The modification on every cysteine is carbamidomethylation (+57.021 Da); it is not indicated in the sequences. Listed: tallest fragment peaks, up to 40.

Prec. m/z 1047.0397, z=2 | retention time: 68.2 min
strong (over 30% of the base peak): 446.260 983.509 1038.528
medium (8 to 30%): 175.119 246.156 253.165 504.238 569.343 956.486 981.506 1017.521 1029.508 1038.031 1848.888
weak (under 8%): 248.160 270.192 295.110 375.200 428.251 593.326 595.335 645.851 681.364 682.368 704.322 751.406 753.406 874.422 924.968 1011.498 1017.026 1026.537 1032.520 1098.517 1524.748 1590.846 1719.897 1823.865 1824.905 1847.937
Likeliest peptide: LRGIEQAVQSHAVAEEEAR, probability 99%
Mods: none | Precursor mass error: -0.6 ppm | Cleavages seen: 11 of 18 | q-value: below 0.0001
Peak identities: y1 at 175.12, y2 at 246.16, b2-NH3 at 253.17, b2 at 270.19, y3 at 375.20, y4 at 504.24, b5 at 569.34, b12^2 at 645.85, y6 at 704.32, b7-NH3 at 751.41, y8 at 874.42, y18-H2O^2 at 981.51, y9 at 1011.50, prec-H2O^2 at 1038.03, prec-NH3^2 at 1038.53, y10 at 1098.52, y14 at 1524.75, y17 at 1823.87, b17 at 1847.94

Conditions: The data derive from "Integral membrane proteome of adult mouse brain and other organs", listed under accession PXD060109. Sample origin: Mus musculus. Membrane preparations extracted with 100 mM Na2CO3 pH 11, pellets solubilized in ComplexioLyte91, short SDS-PAGE, in-gel tryptic digestion; nanoLC C18 reversed-phase, LTQ Orbitrap XL (also Q Exactive HF-X), label-free quantification. Conditions of this sample: genotype: wild type; material: heart; extract: integral membrane fraction (carbonate-extracted); time: adult. Digestion: trypsin.